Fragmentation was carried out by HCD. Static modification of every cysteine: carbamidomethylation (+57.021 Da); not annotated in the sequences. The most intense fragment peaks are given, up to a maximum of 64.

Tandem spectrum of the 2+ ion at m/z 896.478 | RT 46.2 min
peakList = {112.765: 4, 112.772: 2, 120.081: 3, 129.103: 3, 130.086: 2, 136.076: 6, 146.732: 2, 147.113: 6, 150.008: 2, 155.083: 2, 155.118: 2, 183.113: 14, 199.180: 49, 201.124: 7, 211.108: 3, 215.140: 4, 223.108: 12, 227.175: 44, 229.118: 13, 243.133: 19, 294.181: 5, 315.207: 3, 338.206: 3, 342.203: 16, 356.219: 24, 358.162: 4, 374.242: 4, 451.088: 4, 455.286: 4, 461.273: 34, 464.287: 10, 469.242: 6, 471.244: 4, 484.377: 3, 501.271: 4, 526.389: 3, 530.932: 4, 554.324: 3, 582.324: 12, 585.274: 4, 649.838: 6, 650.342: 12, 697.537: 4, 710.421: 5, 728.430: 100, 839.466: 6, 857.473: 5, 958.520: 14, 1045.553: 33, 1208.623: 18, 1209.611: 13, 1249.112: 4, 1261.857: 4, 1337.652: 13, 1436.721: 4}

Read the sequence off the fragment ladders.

Charge 2+ and m/z 896.478 put the neutral mass of the precursor at 1790.941 Da.

Start at 19.018 (water plus a proton) and follow the y series from the C-terminus:
y1 147.113: +128.095 = K
y3 374.242: +227.129 = a gap that could be A + R, or L/I + N, or Q + V
y4 461.273: +87.031 = S
y? 728.430: +267.157 = a stretch that the mass alone does not identify
y? 857.473: +129.043 = E
y? 958.520: +101.047 = T
y? 1045.553: +87.033 = S
y? 1208.623: +163.070 = Y
y? 1337.652: +129.029 = E
y? 1436.721: +99.069 = V
Beyond the last y ion, up to the whole peptide (MH+): 355.23 = a stretch that the mass alone does not identify

b series | from N-terminus | start H+ (1.007):
b2 227.175: +226.168 = tentatively L/I + L/I
b3 356.219: +129.044 = E
b4 455.286: +99.067 = V

The steps fix [226.168 Da]EVEYSTE[267.157 Da]S[227.129 Da]K, where a mass stands for residues that they leave open.

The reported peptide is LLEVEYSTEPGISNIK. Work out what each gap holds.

The gap of 226.168 is LL, calculated 226.168.
The gap of 267.157 is PGI, calculated 267.158.
The gap of 227.129 is NI, calculated 227.127.
The whole peptide comes to 1790.930 Da, against 1790.941 measured.

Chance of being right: 90%
Fragment ions: y(1) (147.113), y(3) (374.242), y(4) (461.273), y(7) (728.430), y(8) (857.473), y(9) (958.520), y(10) (1045.553), y(11) (1208.623), y(12) (1337.652), y(13) (1436.721), b(2) (227.175), b(3) (356.219), b(4) (455.286), y(1)-18 (129.103), y(1)-17 (130.086), y(7)-18 (710.421), y(8)-18 (839.466), y(9)-17^2 (471.244), b(3)-18 (338.206), a(2) (199.180), internal PG (155.083), internal IS-18 (183.113), internal IS (201.124), internal EV-18 (211.108), internal LE-28 (215.140), internal EV (229.118), internal LE (243.133), internal LEV (342.203), internal EVE (358.162), internal PGISN (469.242), internal PGISNI (582.324), immonium Y (136.076)